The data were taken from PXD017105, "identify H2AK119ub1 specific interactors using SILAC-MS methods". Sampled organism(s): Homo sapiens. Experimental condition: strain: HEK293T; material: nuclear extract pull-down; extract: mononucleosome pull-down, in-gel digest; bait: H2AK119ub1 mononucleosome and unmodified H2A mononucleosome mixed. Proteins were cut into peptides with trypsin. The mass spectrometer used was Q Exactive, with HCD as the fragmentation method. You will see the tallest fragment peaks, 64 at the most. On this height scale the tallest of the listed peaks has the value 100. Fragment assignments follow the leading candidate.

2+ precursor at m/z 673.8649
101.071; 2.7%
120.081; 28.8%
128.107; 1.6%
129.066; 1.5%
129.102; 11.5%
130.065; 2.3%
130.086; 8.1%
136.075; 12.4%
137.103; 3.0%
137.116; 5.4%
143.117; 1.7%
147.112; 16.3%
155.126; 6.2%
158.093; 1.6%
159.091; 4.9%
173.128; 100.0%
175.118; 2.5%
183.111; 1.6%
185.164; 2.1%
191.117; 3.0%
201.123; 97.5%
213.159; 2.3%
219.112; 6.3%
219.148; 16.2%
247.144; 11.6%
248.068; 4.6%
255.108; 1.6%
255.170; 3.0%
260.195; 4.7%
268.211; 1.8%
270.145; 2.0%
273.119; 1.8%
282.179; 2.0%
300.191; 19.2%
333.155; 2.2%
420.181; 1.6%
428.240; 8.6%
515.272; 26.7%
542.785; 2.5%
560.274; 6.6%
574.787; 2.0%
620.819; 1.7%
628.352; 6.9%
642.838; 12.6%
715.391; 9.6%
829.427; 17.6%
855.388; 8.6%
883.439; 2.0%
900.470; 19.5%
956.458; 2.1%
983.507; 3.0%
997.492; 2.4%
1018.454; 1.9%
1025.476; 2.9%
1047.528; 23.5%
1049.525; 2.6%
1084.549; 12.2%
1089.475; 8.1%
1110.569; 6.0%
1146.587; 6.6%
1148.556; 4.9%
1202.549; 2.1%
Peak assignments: 155.13 = y(1) +K[+8.0142] | 268.21 = y(2) +I | 428.24 = y(3) +C[+57.0215] | 515.27 = y(4) +S | 628.35 = y(5) +I | 715.39 = y(6) +S | 829.43 = y(7) +N | 900.47 = y(8) +A | 1047.53 = y(9) +F | 1146.59 = y(10) +V | 201.12 = b(2) +SL | 300.19 = b(3) +V | 137.12 = y(1)-H2O | 883.44 = y(8)-NH3 | 183.11 = b(2)-H2O | 282.18 = b(3)-H2O | 173.13 = a(2) | 185.16 = int. LV-CO | 191.12 = int. FA-CO | 213.16 = int. LV | 219.11 = int. FA | 219.15 = int. VF-CO | 247.14 = int. VF | 248.07 = int. SC[+57.0215] | 255.11 = int. ANS-H2O | 273.12 = int. ANS | 333.16 = int. FAN | 120.08 = immonium F
Matches: {"SLVFANSISC[+57.0215]IK[+8.0142]": "almost certain"}
Chemical formula: C53[13C]6H99N13[15N]2O18S; Explained intensity: 73%; Backbone bonds with an ion: 10 of 11; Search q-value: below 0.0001; Protein match: ATP-dependent RNA helicase DDX24 (DDX24, Q9GZR7); Position in protein: 590-601; Observed mass: 1345.715 Da; Order taken from the database: S1-L2